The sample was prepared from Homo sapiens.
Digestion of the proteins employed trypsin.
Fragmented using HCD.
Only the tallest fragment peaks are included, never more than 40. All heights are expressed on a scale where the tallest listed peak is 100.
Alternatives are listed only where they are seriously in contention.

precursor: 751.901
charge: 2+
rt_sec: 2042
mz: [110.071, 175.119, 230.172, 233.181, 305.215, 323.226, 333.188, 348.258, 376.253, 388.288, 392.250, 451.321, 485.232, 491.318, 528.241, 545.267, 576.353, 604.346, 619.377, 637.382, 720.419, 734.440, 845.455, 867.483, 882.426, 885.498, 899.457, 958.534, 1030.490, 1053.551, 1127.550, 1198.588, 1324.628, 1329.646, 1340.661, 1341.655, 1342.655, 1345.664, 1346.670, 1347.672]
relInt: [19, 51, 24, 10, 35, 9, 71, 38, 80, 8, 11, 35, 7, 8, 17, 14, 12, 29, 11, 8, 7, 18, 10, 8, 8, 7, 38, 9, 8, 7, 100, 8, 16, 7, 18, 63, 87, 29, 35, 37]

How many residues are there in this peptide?
Residue count: 12.

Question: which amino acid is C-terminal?
Arginine, i.e. R.

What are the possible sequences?
(+304.21)-APMPGSLPDSAR, probability 99%

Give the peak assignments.
  175.119 y1 +R
  333.188 y3 +SA
  545.267 y5 +PD
  899.457 y9
  1030.490 y10 +M
  1127.550 y11 +P
  376.253 b1 +(+304.21)-A
  604.346 b3 +PM
  845.455 b6 +PGS
  958.534 b7 +L
  528.241 y5-NH3
  882.426 y9-NH3
  348.258 a1
  576.353 a3
  305.215 whole tag

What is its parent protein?
KAT8 regulatory NSL complex subunit 1 (KANSL1, Q7Z3B3), residues 709 to 720.

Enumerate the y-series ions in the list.
y1, y3, y5, y9, y10 and y11.

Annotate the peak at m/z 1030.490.
m/z 1030.490 is identified as y10, representing the last 10 residues (MPGSLPDSAR), charge 1+.

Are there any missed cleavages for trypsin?
There are none.